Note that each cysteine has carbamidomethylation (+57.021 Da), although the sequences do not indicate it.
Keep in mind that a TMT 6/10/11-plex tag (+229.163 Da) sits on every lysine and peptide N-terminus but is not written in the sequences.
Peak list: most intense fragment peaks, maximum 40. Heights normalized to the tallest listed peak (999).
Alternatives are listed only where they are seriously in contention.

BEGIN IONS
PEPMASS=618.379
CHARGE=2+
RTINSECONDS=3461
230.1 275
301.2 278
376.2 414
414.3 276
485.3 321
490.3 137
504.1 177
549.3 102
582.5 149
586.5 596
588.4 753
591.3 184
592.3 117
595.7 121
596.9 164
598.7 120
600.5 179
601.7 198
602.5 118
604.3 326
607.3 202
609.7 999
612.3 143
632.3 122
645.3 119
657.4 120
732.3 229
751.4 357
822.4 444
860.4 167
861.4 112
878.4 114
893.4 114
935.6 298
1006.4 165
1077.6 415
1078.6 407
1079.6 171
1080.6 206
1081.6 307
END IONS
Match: ALAFNNK (almost certain)
Modifications: only the fixed ones
Molecular formula: C51[13C]8H96N12[15N]2O14
Explained intensity: 42%
From protein: DDB1- and CUL4-associated factor 12 (DCAF12, Q5T6F0)
Order not shown by the fragments: none
Matched peaks: 301.2 (b1), 376.2 (y1), 414.3 (b2), 485.3 (b3), 490.3 (y2), 604.3 (y3), 609.7 (p-H2O^2), 632.3 (b4), 751.4 (y4), 822.4 (y5), 860.4 (b6), 861.4 (b6+i), 935.6 (y6)

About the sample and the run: The analysed material came from Homo sapiens. Sample details: run type: fraction series; strain: Jurkat; material: cells; health: T-cell acute lymphoblastic leukemia cell line; time: 4 hours; tmt channels: vehicle (DMSO) x3, ALV1 1 µM, ALV2 1 µM; fraction: 5. Protease used: trypsin. MS/MS on Orbitrap Fusion Lumos, fragmentation by CID. Expect fragment mass errors of up to 0.5 m/z.